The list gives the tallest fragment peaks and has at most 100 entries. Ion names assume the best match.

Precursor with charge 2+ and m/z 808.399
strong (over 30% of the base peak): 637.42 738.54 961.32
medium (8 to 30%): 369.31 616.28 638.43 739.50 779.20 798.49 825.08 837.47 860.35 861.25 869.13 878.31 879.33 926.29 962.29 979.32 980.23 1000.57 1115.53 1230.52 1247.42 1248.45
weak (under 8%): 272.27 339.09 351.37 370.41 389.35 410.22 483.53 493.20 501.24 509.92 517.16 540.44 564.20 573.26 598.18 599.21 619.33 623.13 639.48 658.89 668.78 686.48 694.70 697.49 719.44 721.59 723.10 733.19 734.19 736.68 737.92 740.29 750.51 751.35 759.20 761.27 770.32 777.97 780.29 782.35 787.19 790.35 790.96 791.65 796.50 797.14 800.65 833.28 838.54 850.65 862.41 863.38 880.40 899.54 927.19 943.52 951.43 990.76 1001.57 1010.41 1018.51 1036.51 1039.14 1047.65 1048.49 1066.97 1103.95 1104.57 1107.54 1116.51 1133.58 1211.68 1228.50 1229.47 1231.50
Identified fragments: [(369.31, "y3"), (540.44, "y5"), (637.42, "y6"), (738.54, "y7"), (837.47, "y8"), (1000.57, "y9"), (1115.53, "y10"), (1228.50, "y11"), (501.24, "b5"), (616.28, "b6"), (779.20, "b7"), (878.31, "b8"), (979.32, "b9"), (1247.42, "b12"), (598.18, "b6-H2O"), (761.27, "b7-H2O"), (860.35, "b8-H2O"), (961.32, "b9-H2O"), (1229.47, "b12-H2O"), (1230.52, "b12-NH3"), (370.41, "y3 isotope"), (599.21, "b6-H2O isotope"), (638.43, "y6 isotope"), (739.50, "y7 isotope"), (780.29, "b7 isotope"), (838.54, "y8 isotope"), (879.33, "b8 isotope"), (962.29, "b9-H2O isotope"), (980.23, "b9 isotope"), (1001.57, "y9 isotope"), (1116.51, "y10 isotope"), (1231.50, "b12-NH3 isotope"), (1248.45, "b12 isotope")]
Shortlist:
#1 VGAC[Carbamidomethyl]LDYVTPGNPPR 0.99
Mods: carbamidomethylation on C4
Molecular formula: C70H110N20O22S
Calculated mass: 1614.7824 Da
Explained intensity: 71%
Bond coverage: 8 of 14
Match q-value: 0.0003
Neutral mass: 1614.783 Da

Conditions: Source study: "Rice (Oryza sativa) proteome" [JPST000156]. The sample under study is from Oryza sativa. The sample: material: undifferentiated cultured cells; extract: tryptic digest. Cleaved with trypsin. The mass spectrometer used for acquisition was LTQ Orbitrap. Fragment tolerance: 0.5 m/z.